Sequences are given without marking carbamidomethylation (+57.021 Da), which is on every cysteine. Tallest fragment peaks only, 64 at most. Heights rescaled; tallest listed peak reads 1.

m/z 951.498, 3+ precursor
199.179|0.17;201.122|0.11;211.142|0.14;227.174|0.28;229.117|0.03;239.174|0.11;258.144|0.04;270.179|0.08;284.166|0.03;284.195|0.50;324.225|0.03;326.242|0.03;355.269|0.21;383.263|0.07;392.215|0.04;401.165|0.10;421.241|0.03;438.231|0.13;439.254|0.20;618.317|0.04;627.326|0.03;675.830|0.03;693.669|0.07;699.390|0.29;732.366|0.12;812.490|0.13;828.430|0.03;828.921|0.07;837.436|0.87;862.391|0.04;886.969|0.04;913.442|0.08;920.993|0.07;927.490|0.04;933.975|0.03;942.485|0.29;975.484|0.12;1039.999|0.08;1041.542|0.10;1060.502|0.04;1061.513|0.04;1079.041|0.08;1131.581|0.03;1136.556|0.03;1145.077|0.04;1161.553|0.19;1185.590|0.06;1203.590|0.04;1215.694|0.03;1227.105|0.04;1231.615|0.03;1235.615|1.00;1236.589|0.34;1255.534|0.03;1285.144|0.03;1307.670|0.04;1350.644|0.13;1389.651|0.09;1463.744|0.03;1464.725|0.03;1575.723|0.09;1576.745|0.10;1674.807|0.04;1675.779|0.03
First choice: IGLVPTDSNDRPQEDVIIRDVQPIY
Assignment confidence: 0.90
Monoisotopic mass: 2851.4716 Da
Explained intensity: 30%
Bond coverage: 7 of 24
Source protein: Peptidyl-prolyl cis-trans isomerase (TRIADDRAFT_53271, B3RNS6)
Location: 138-162
Observed mass: 2851.472 Da
Order not fixed by the main ion series: I1-L3, P5-T6, S8-D10, R11-D15, V16-Q22, P23-Y25
Ions assigned: 392.22 (y3), 1215.69 (y10), 920.99 (y15²⁺), 1079.04 (y18²⁺), 1136.56 (y19²⁺), 1235.62 (y21²⁺), 1285.14 (y22²⁺), 284.20 (b3), 383.26 (b4), 355.27 (a4), 270.18 (internal-GLV), 326.24 (internal-VII), 401.17 (internal-PTDS)

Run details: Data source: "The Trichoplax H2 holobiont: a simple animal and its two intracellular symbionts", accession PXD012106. Organism of origin: Trichoplax sp. H2. The sample: material: whole animals. Protein cleavage by trypsin. Spectra were recorded on Q Exactive using HCD fragmentation.